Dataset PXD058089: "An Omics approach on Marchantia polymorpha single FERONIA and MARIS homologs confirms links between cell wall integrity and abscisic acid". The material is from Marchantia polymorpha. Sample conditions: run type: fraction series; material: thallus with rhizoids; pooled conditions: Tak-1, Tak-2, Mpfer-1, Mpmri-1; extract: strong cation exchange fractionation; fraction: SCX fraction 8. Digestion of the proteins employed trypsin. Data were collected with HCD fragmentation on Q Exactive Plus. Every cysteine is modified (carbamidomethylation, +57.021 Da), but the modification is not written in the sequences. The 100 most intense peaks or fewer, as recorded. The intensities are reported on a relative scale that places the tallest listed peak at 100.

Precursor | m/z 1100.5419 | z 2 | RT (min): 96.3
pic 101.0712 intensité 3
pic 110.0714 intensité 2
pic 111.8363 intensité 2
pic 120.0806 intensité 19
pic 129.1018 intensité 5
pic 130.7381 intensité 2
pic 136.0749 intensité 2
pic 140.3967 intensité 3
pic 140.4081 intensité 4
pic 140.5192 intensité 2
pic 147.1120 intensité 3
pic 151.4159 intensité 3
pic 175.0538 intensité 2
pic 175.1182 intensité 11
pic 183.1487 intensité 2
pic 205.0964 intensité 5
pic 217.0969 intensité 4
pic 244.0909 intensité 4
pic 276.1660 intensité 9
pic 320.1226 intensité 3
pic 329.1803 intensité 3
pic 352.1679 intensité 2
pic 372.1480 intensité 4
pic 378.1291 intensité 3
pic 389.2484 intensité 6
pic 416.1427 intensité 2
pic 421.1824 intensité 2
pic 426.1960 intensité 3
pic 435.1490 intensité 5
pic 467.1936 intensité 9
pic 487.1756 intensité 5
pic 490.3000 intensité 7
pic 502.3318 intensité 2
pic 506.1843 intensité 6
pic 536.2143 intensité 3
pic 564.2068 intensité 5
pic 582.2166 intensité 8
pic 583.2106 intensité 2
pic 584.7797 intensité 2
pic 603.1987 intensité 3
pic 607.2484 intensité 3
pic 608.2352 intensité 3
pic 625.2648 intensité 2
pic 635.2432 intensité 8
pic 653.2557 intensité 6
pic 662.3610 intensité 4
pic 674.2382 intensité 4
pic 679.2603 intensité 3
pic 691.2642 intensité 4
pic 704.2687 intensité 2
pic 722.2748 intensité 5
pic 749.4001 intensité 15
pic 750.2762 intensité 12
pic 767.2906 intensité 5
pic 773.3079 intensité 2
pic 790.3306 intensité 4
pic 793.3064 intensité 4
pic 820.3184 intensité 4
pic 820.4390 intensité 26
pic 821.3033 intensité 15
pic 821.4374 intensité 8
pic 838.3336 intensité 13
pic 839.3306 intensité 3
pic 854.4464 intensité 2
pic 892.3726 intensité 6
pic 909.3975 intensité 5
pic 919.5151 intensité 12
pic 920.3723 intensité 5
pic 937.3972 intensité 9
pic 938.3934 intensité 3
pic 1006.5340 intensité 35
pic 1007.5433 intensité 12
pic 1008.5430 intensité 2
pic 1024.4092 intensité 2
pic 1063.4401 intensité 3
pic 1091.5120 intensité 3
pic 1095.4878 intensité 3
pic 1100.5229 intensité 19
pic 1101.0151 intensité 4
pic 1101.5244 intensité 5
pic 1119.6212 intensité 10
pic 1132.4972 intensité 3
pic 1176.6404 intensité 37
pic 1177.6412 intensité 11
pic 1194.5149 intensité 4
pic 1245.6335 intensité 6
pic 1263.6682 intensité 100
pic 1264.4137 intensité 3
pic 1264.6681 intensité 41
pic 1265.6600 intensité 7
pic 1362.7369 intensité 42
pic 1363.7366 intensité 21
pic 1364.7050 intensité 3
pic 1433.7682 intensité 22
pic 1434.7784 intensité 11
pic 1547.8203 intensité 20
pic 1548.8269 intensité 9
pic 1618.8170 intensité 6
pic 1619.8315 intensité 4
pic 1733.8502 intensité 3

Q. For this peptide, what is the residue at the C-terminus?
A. It is arginine (R).

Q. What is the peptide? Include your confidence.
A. FGFDDANAVSGLSVASCLLTR, 0.99

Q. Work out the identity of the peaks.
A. 120.0806 = F immonium, 175.1182 = y1, 205.0964 = b2, 276.1660 = y2, 320.1226 = int(GFD), 352.1679 = b3, 372.1480 = int(DANA), 378.1291 = int(FDD), 389.2484 = y3, 416.1427 = int(DDAN), 435.1490 = int(GFDD), 467.1936 = b4, 502.3318 = y4, 564.2068 = b5-H2O, 582.2166 = b5, 635.2432 = b6-H2O, 653.2557 = b6, 662.3610 = y5, 749.4001 = y6, 750.2762 = b7-NH3, 767.2906 = b7, 820.3184 = b8-H2O, 820.4390 = y7, 821.3033 = b8-NH3, 821.4374 = y7 isotope, 838.3336 = b8, 839.3306 = b8 isotope, 919.5151 = y8, 920.3723 = b9-NH3, 937.3972 = b9, 938.3934 = b9 isotope, 1006.5340 = y9, 1007.5433 = y9 isotope, 1008.5430 = y9 2nd isotope, 1063.4401 = b11-H2O, 1091.5120 = parent-H2O++, 1119.6212 = y10, 1176.6404 = y11, 1177.6412 = y11 isotope, 1263.6682 = y12, 1264.6681 = y12 isotope, 1362.7369 = y13, 1363.7366 = y13 isotope, 1433.7682 = y14, 1434.7784 = y14 isotope, 1547.8203 = y15, 1548.8269 = y15 isotope, 1733.8502 = y17

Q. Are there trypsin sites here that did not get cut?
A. No, none.

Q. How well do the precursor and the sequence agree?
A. Taking 1100.5388 as the calculated m/z, the error equals +2.8 ppm.